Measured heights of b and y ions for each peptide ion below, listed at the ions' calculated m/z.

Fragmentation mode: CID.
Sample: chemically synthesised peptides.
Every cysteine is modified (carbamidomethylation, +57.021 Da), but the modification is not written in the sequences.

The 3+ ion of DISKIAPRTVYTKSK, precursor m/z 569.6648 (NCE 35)
[
229.118 (Intensität 68) b_2,
232.147 (Intensität 2) y_4++,
234.145 (Intensität 51) y_2,
279.168 (Intensität 4) b_5++,
316.150 (Intensität 26) b_3,
362.240 (Intensität 10) y_3,
363.213 (Intensität 7) y_6++,
413.737 (Intensität 9) y_7++,
441.264 (Intensität 34) b_8++,
444.245 (Intensität 38) b_4,
463.287 (Intensität 24) y_4,
491.788 (Intensität 33) y_8++,
540.314 (Intensität 140) y_9++,
541.322 (Intensität 125) b_10++,
575.833 (Intensität 151) y_10++,
626.351 (Intensität 28) y_5,
628.366 (Intensität 43) b_6,
632.375 (Intensität 387) y_11++,
673.377 (Intensität 51) b_12++,
696.422 (Intensität 230) y_12++,
725.419 (Intensität 21) y_6,
737.425 (Intensität 448) b_13++,
739.938 (Intensität 999) y_13++,
780.941 (Intensität 234) b_14++,
796.480 (Intensität 11) y_14++,
826.467 (Intensität 21) y_7,
881.520 (Intensität 4) b_8,
982.568 (Intensität 2) y_8,
1079.621 (Intensität 6) y_9,
1081.636 (Intensität 10) b_10,
1150.658 (Intensität 4) y_10,
1244.700 (Intensität 10) b_11,
1263.742 (Intensität 1) y_11,
1345.747 (Intensität 7) b_12
]

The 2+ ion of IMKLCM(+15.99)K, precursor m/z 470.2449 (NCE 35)
[
147.113 (Intensität 23) y_1,
245.132 (Intensität 152) b_2,
284.135 (Intensität 2) y_4++,
294.148 (Intensität 40) y_2,
323.674 (Intensität 8) b_5++,
348.183 (Intensität 610) y_5++,
373.227 (Intensität 51) b_3,
397.192 (Intensität 12) b_6++,
413.703 (Intensität 749) y_6++,
454.179 (Intensität 190) y_3,
486.311 (Intensität 114) b_4,
567.263 (Intensität 538) y_4,
646.341 (Intensität 34) b_5,
695.358 (Intensität 999) y_5,
793.377 (Intensität 74) b_6,
826.398 (Intensität 165) y_6
]

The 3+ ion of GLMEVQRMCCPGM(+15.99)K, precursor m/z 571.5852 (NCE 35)
[
171.113 (Intensität 20) b_2,
176.088 (Intensität 1) y_3++,
224.615 (Intensität 1) y_4++,
294.148 (Intensität 3) y_2,
302.153 (Intensität 31) b_3,
351.170 (Intensität 6) y_3,
384.646 (Intensität 26) y_6++,
407.716 (Intensität 78) b_7++,
431.196 (Intensität 64) b_4,
448.222 (Intensität 56) y_4,
450.166 (Intensität 19) y_7++,
473.236 (Intensität 93) b_8++,
528.216 (Intensität 176) y_8++,
530.264 (Intensität 87) b_5,
553.251 (Intensität 198) b_9++,
592.246 (Intensität 262) y_9++,
608.253 (Intensität 44) y_5,
633.267 (Intensität 51) b_10++,
641.780 (Intensität 375) y_10++,
658.323 (Intensität 44) b_6,
706.301 (Intensität 557) y_11++,
710.304 (Intensität 9) b_12++,
768.284 (Intensität 67) y_6,
771.821 (Intensität 999) y_12++,
783.821 (Intensität 35) b_13++,
814.424 (Intensität 17) b_7,
828.363 (Intensität 20) y_13++,
899.324 (Intensität 41) y_7,
945.464 (Intensität 10) b_8,
1055.425 (Intensität 2) y_8,
1105.495 (Intensität 3) b_9,
1265.526 (Intensität 1) b_10
]

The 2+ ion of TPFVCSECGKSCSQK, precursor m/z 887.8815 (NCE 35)
[
275.171 (Intensität 24) y_2,
346.176 (Intensität 263) b_3,
362.203 (Intensität 135) y_3,
445.245 (Intensität 214) b_4,
522.234 (Intensität 130) y_4,
542.232 (Intensität 21) y_9++,
583.752 (Intensität 11) b_10++,
585.748 (Intensität 36) y_10++,
605.275 (Intensität 131) b_5,
609.266 (Intensität 581) y_5,
627.268 (Intensität 24) b_11++,
665.763 (Intensität 245) y_11++,
692.307 (Intensität 68) b_6,
707.283 (Intensität 63) b_12++,
715.297 (Intensität 503) y_12++,
737.361 (Intensität 130) y_6,
788.831 (Intensität 999) y_13++,
794.383 (Intensität 460) y_7,
814.829 (Intensität 157) b_14++,
821.350 (Intensität 227) b_7,
837.358 (Intensität 532) y_14++,
954.413 (Intensität 476) y_8,
981.380 (Intensität 98) b_8,
1038.402 (Intensität 51) b_9,
1083.456 (Intensität 218) y_9,
1166.497 (Intensität 267) b_10,
1170.488 (Intensität 612) y_10,
1253.529 (Intensität 62) b_11,
1330.518 (Intensität 774) y_11,
1413.560 (Intensität 109) b_12,
1429.587 (Intensität 229) y_12,
1500.592 (Intensität 48) b_13,
1576.655 (Intensität 65) y_13,
1628.650 (Intensität 64) b_14
]

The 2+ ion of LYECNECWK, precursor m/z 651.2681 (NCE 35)
[
277.155 (Intensität 220) b_2,
333.192 (Intensität 80) y_2,
406.197 (Intensität 84) b_3,
448.673 (Intensität 10) y_6++,
493.223 (Intensität 190) y_3,
513.194 (Intensität 200) y_7++,
566.228 (Intensität 49) b_4,
594.726 (Intensität 286) y_8++,
622.265 (Intensität 87) y_4,
680.271 (Intensität 21) b_5,
736.308 (Intensität 182) y_5,
809.313 (Intensität 48) b_6,
896.339 (Intensität 441) y_6,
969.344 (Intensität 38) b_7,
1025.381 (Intensität 999) y_7,
1155.423 (Intensität 86) b_8,
1188.445 (Intensität 42) y_8
]

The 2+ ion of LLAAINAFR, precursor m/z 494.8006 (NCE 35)
[
175.119 (Intensität 15) y_1,
227.175 (Intensität 288) b_2,
254.137 (Intensität 1) y_4++,
298.213 (Intensität 122) b_3,
310.679 (Intensität 10) y_5++,
322.187 (Intensität 71) y_2,
346.198 (Intensität 2) y_6++,
369.250 (Intensität 154) b_4,
381.716 (Intensität 60) y_7++,
393.224 (Intensität 55) y_3,
438.259 (Intensität 39) y_8++,
482.334 (Intensität 138) b_5,
507.267 (Intensität 275) y_4,
596.377 (Intensität 21) b_6,
620.352 (Intensität 290) y_5,
667.414 (Intensität 33) b_7,
691.389 (Intensität 228) y_6,
762.426 (Intensität 999) y_7,
814.482 (Intensität 17) b_8,
875.510 (Intensität 22) y_8
]

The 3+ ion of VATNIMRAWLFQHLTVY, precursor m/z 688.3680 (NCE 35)
[
272.160 (Intensität 5) b_3,
281.150 (Intensität 133) y_2,
382.197 (Intensität 14) y_3,
386.203 (Intensität 3) b_4,
429.237 (Intensität 12) b_8++,
454.237 (Intensität 12) y_7++,
495.281 (Intensität 12) y_4,
499.287 (Intensität 10) b_5,
510.779 (Intensität 7) y_8++,
522.276 (Intensität 18) b_9++,
578.818 (Intensität 18) b_10++,
630.328 (Intensität 9) b_6,
632.340 (Intensität 59) y_5,
639.338 (Intensität 30) y_10++,
652.353 (Intensität 56) b_11++,
716.382 (Intensität 14) b_12++,
717.388 (Intensität 10) y_11++,
760.399 (Intensität 13) y_6,
782.908 (Intensität 33) y_12++,
784.911 (Intensität 37) b_13++,
786.429 (Intensität 17) b_7,
839.450 (Intensität 10) y_13++,
857.466 (Intensität 13) b_8,
891.977 (Intensität 999) b_15++,
896.472 (Intensität 12) y_14++,
907.467 (Intensität 43) y_7,
946.996 (Intensität 21) y_15++,
982.514 (Intensität 7) y_16++,
1020.551 (Intensität 18) y_8,
1043.546 (Intensität 8) b_9,
1156.630 (Intensität 8) b_10,
1206.631 (Intensität 2) y_9,
1277.668 (Intensität 1) y_10,
1303.698 (Intensität 1) b_11,
1431.757 (Intensität 1) b_12
]

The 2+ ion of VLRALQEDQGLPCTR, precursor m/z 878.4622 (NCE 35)
[
276.167 (Intensität 11) y_2,
369.261 (Intensität 35) b_3,
405.745 (Intensität 2) b_7++,
416.211 (Intensität 4) y_7++,
436.197 (Intensität 9) y_3,
440.298 (Intensität 10) b_4,
463.259 (Intensität 3) b_8++,
527.288 (Intensität 10) b_9++,
533.250 (Intensität 180) y_4,
553.382 (Intensität 22) b_5,
602.275 (Intensität 3) y_10++,
612.341 (Intensität 6) b_11++,
646.334 (Intensität 36) y_5,
658.817 (Intensität 7) y_11++,
681.441 (Intensität 28) b_6,
694.335 (Intensität 5) y_12++,
703.356 (Intensität 62) y_6,
740.882 (Intensität 26) b_13++,
772.386 (Intensität 57) y_13++,
791.406 (Intensität 11) b_14++,
810.483 (Intensität 118) b_7,
828.928 (Intensität 66) y_14++,
831.414 (Intensität 766) y_7,
925.510 (Intensität 999) b_8,
946.441 (Intensität 111) y_8,
1053.569 (Intensität 26) b_9,
1075.484 (Intensität 40) y_9,
1110.590 (Intensität 33) b_10,
1203.542 (Intensität 37) y_10,
1223.674 (Intensität 233) b_11,
1316.626 (Intensität 35) y_11,
1320.727 (Intensität 4) b_12,
1387.663 (Intensität 68) y_12,
1480.758 (Intensität 15) b_13,
1581.805 (Intensität 26) b_14
]

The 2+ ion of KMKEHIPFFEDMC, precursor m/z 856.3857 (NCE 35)
[
260.143 (Intensität 4) b_2,
310.089 (Intensität 33) y_2,
384.215 (Intensität 2) b_6++,
388.238 (Intensität 10) b_3,
425.116 (Intensität 17) y_3,
506.276 (Intensität 4) b_8++,
517.280 (Intensität 9) b_4,
554.159 (Intensität 17) y_4,
598.249 (Intensität 9) y_9++,
644.331 (Intensität 35) b_10++,
654.339 (Intensität 52) b_5,
701.227 (Intensität 45) y_5,
701.845 (Intensität 146) b_11++,
726.818 (Intensität 34) y_11++,
767.365 (Intensität 999) b_12++,
767.423 (Intensität 999) b_6,
792.338 (Intensität 55) y_12++,
848.295 (Intensität 24) y_6,
864.476 (Intensität 12) b_7
]

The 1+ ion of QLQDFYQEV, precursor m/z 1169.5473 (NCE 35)
[
370.208 (Intensität 44) b_3,
375.187 (Intensität 29) y_3,
485.235 (Intensität 70) b_4,
538.251 (Intensität 121) y_4,
632.304 (Intensität 256) b_5,
685.319 (Intensität 80) y_5,
795.367 (Intensität 539) b_6,
800.346 (Intensität 76) y_6,
923.426 (Intensität 512) b_7,
928.405 (Intensität 240) y_7,
1041.489 (Intensität 33) y_8,
1052.468 (Intensität 999) b_8
]

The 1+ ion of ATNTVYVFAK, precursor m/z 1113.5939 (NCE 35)
[
365.218 (Intensität 218) y_3,
388.183 (Intensität 73) b_4,
464.287 (Intensität 501) y_4,
487.251 (Intensität 145) b_5,
627.350 (Intensität 999) y_5,
650.314 (Intensität 188) b_6,
726.419 (Intensität 161) y_6,
749.383 (Intensität 214) b_7,
827.466 (Intensität 142) y_7,
896.451 (Intensität 192) b_8,
941.509 (Intensität 139) y_8,
967.488 (Intensität 182) b_9,
1042.557 (Intensität 38) y_9
]

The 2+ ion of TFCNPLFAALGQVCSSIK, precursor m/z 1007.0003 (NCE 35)
[
347.229 (Intensität 59) y_3,
409.154 (Intensität 124) b_3,
434.261 (Intensität 81) y_4,
496.266 (Intensität 114) y_9++,
523.197 (Intensität 147) b_4,
567.303 (Intensität 66) y_11++,
594.292 (Intensität 321) y_5,
620.250 (Intensität 49) b_5,
693.360 (Intensität 226) y_6,
697.379 (Intensität 168) y_13++,
733.334 (Intensität 89) b_6,
802.927 (Intensität 136) y_15++,
821.419 (Intensität 275) y_7,
878.440 (Intensität 999) y_8,
880.402 (Intensität 333) b_7,
951.439 (Intensität 939) b_8,
956.476 (Intensität 163) y_17++,
991.524 (Intensität 578) y_9,
1022.476 (Intensität 191) b_9,
1062.561 (Intensität 440) y_10,
1133.598 (Intensität 675) y_11,
1135.560 (Intensität 453) b_10,
1192.582 (Intensität 149) b_11,
1280.667 (Intensität 222) y_12,
1320.641 (Intensität 97) b_12,
1393.751 (Intensität 49) y_13,
1419.709 (Intensität 107) b_13,
1490.804 (Intensität 214) y_14,
1579.740 (Intensität 54) b_14,
1604.846 (Intensität 80) y_15,
1666.772 (Intensität 24) b_15,
1866.888 (Intensität 34) b_17
]

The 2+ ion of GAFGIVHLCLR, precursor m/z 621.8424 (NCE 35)
[
175.119 (Intensität 11) y_1,
276.134 (Intensität 33) b_3,
288.203 (Intensität 64) y_2,
333.156 (Intensität 172) b_4,
349.692 (Intensität 79) y_5++,
398.229 (Intensität 37) b_8++,
399.226 (Intensität 74) y_6++,
446.240 (Intensität 171) b_5,
448.234 (Intensität 287) y_3,
455.768 (Intensität 70) y_7++,
478.245 (Intensität 18) b_9++,
484.279 (Intensität 270) y_8++,
545.308 (Intensität 113) b_6,
557.813 (Intensität 599) y_9++,
561.318 (Intensität 339) y_4,
593.332 (Intensität 642) y_10++,
682.367 (Intensität 158) b_7,
698.377 (Intensität 875) y_5,
795.451 (Intensität 213) b_8,
797.445 (Intensität 999) y_6,
910.529 (Intensität 73) y_7,
955.482 (Intensität 42) b_9,
967.551 (Intensität 180) y_8,
1068.566 (Intensität 80) b_10,
1114.619 (Intensität 18) y_9
]

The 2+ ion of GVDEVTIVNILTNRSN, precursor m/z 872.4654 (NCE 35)
[
272.124 (Intensität 10) b_3,
376.194 (Intensität 137) y_3,
401.167 (Intensität 41) b_4,
466.251 (Intensität 7) y_8++,
490.237 (Intensität 228) y_4,
500.235 (Intensität 109) b_5,
572.328 (Intensität 20) y_10++,
591.284 (Intensität 741) y_5,
601.283 (Intensität 79) b_6,
622.852 (Intensität 4) y_11++,
672.386 (Intensität 7) y_12++,
704.369 (Intensität 628) y_6,
714.367 (Intensität 279) b_7,
736.907 (Intensität 39) y_13++,
762.923 (Intensität 978) b_14++,
794.420 (Intensität 30) y_14++,
806.439 (Intensität 275) b_15++,
813.435 (Intensität 327) b_8,
817.453 (Intensität 139) y_7,
843.955 (Intensität 9) y_15++,
927.478 (Intensität 65) b_9,
931.496 (Intensität 999) y_8,
1030.564 (Intensität 936) y_9,
1040.562 (Intensität 359) b_10,
1143.648 (Intensität 215) y_10,
1153.646 (Intensität 424) b_11,
1244.696 (Intensität 375) y_11,
1254.694 (Intensität 138) b_12,
1343.764 (Intensität 38) y_12,
1368.737 (Intensität 97) b_13,
1472.807 (Intensität 2) y_13,
1524.838 (Intensität 135) b_14,
1587.834 (Intensität 2) y_14,
1611.870 (Intensität 4) b_15
]